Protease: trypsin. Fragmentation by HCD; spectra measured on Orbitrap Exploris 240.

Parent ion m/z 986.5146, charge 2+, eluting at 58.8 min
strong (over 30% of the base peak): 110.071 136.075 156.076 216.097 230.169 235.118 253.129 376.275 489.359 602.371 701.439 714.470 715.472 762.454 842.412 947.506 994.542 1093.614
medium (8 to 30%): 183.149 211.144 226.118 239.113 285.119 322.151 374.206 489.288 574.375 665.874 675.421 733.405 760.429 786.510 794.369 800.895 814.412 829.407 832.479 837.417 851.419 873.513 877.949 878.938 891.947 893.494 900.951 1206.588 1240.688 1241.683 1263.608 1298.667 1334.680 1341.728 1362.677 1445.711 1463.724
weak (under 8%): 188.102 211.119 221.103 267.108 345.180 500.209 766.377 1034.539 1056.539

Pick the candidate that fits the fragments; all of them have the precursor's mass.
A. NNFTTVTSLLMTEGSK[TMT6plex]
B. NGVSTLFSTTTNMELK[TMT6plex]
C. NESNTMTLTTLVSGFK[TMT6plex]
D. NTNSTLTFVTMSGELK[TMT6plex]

D, which is NTNSTLTFVTMSGELK[TMT6plex].

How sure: confident, 99%
What each peak is: 376.275 [y1] | 230.169 [cleaved tag] | 994.542 [y7] | 489.359 [y2] | 216.097 [b2] | 762.454 [y5] | 1093.614 [y8] | 675.421 [y4] | 893.494 [y6] | 1341.728 [y10] | 1241.683 [y9 M+1] | 1240.688 [y9] | 500.209 [b5-H2O] | 188.102 [a2]